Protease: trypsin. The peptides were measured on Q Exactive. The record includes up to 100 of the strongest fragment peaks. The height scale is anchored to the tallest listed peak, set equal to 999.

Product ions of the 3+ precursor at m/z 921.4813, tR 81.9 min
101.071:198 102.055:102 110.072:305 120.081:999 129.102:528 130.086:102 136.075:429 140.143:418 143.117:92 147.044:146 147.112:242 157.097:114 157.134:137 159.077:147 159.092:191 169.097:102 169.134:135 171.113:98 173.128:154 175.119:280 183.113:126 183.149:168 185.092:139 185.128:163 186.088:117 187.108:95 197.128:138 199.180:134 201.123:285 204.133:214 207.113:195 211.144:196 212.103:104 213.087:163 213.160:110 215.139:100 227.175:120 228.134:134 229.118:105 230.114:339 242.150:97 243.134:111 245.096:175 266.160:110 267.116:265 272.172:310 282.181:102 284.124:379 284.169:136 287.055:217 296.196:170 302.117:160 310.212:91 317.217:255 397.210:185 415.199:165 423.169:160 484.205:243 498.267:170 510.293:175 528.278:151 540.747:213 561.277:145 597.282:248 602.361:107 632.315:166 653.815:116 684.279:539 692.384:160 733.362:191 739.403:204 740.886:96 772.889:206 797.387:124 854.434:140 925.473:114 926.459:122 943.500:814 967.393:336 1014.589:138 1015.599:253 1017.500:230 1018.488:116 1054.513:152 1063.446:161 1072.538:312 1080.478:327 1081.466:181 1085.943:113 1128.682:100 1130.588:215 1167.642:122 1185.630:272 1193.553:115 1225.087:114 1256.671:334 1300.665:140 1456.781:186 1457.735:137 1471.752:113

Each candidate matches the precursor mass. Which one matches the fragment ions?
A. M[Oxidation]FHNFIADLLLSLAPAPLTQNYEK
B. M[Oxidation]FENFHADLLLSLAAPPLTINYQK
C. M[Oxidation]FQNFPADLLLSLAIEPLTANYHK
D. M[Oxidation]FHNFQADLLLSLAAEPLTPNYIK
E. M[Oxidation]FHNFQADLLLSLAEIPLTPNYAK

C = M[Oxidation]FQNFPADLLLSLAIEPLTANYHK. Tally of matched b and y ions: 2 for A, 1 for B, 15 for C, 1 for D and 1 for E.

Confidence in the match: 99%
Fragment annotation: 101.071 is imm Q, 102.055 is imm E, 110.072 is imm H, 120.081 is imm F, 129.102 is y1-18, 130.086 is y1-17, 136.075 is imm Y, 147.112 is y1, 266.160 is y2-18, 267.116 is a2, 284.124 is int PAD, 284.169 is y2, 397.210 is int PADL, 423.169 is b3, 510.293 is int PADLL, 561.277 is y4, 632.315 is y5, 684.279 is b5, 733.362 is y6, 926.459 is y8-17, 943.500 is y8, 967.393 is b8, 1063.446 is b9-17, 1072.538 is y9, 1080.478 is b9, 1185.630 is y10, 1193.553 is b10, 1256.671 is y11, 1456.781 is y13